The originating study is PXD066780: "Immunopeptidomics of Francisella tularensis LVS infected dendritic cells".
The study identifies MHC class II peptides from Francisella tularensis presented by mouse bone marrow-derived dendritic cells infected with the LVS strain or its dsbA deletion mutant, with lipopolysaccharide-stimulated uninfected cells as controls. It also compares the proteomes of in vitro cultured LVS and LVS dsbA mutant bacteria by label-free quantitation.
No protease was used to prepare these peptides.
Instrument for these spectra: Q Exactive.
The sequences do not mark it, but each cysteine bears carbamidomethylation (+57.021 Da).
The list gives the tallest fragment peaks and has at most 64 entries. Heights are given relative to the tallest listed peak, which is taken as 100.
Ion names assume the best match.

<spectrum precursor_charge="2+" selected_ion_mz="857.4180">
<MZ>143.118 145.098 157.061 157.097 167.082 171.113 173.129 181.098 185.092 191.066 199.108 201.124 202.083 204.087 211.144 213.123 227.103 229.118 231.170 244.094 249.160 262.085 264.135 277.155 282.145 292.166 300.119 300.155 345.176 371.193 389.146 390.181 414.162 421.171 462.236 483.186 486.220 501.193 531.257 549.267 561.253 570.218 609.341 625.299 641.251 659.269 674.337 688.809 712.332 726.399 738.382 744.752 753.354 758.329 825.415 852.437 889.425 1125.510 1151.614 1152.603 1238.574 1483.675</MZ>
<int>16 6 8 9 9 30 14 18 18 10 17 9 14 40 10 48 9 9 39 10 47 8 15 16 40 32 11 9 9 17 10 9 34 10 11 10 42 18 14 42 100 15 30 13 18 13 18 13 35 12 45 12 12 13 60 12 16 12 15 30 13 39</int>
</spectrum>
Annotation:
y2 231.170
a2 249.160
b2 277.155
int. PSD 300.119
int. SSAV 345.176
int. PSDN 414.162
int. GFES 421.171
int. KGFE 462.236
int. PSDNS 501.193
b5 609.341
b6 738.382
b7 825.415
y9 889.425
b11 1238.574
b14 1483.675
Candidate peptides:
1. IYKGFESPSDNSSAVL: highly likely
Modifications: none
Formula: C76H116N18O27
Cleavages seen: 6 of 15
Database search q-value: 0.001
Protein: Actin-related protein 2/3 complex subunit 5 (Arpc5, Q9CPW4)
Organism: Mus musculus
Residues whose order the peaks leave open: I1-Y2, K3-F5, P8-N11, S12-A14, V15-L16